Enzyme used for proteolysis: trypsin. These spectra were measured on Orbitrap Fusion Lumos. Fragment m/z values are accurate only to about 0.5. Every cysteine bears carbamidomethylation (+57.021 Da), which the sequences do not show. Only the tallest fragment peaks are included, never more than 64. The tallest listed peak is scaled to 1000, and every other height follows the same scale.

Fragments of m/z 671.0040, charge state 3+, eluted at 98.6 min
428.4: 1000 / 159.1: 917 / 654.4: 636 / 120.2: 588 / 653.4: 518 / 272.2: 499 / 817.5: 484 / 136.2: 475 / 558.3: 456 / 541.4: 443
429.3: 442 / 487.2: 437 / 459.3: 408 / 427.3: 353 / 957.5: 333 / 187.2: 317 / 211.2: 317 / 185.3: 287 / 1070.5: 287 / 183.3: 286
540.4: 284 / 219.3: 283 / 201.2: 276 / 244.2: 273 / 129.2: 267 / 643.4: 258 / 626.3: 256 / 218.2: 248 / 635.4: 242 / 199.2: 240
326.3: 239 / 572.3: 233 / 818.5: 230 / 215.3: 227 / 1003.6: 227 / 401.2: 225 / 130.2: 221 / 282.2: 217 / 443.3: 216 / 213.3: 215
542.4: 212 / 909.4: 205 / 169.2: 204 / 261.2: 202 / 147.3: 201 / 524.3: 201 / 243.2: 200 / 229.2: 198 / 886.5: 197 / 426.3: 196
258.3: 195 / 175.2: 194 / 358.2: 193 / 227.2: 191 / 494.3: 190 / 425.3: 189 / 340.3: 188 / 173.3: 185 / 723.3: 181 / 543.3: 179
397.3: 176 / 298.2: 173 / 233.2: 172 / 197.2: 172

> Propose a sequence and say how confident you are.
QCEYAAADVWYLLPIAK
Reliability: near certain
Runners-up: none in contention

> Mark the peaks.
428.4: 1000 y4+ / 159.1: 917 imm W / 654.4: 636 y6+ / 120.2: 588 ? / 653.4: 518 ? / 272.2: 499 ? / 817.5: 484 y7+ / 136.2: 475 imm Y / 558.3: 456 ? / 541.4: 443 y5+
429.3: 442 ? / 487.2: 437 ? / 459.3: 408 ? / 427.3: 353 ? / 957.5: 333 ? / 187.2: 317 ? / 211.2: 317 ? / 185.3: 287 ? / 1070.5: 287 ? / 183.3: 286 ?
540.4: 284 ? / 219.3: 283 ? / 201.2: 276 ? / 244.2: 273 ? / 129.2: 267 y1-H2O+ / 643.4: 258 ? / 626.3: 256 ? / 218.2: 248 y2+ / 635.4: 242 ? / 199.2: 240 ?
326.3: 239 ? / 572.3: 233 ? / 818.5: 230 y7+ M+1 / 215.3: 227 ? / 1003.6: 227 y8+ / 401.2: 225 b3-NH3+ / 130.2: 221 ? / 282.2: 217 ? / 443.3: 216 ? / 213.3: 215 ?
542.4: 212 y5+ M+1 / 909.4: 205 b8+ / 169.2: 204 ? / 261.2: 202 a2+ / 147.3: 201 y1+ / 524.3: 201 y5-NH3+ / 243.2: 200 ? / 229.2: 198 ? / 886.5: 197 ? / 426.3: 196 ?
258.3: 195 ? / 175.2: 194 ? / 358.2: 193 ? / 227.2: 191 ? / 494.3: 190 ? / 425.3: 189 ? / 340.3: 188 ? / 173.3: 185 ? / 723.3: 181 b6+ / 543.3: 179 ?
397.3: 176 ? / 298.2: 173 ? / 233.2: 172 ? / 197.2: 172 ?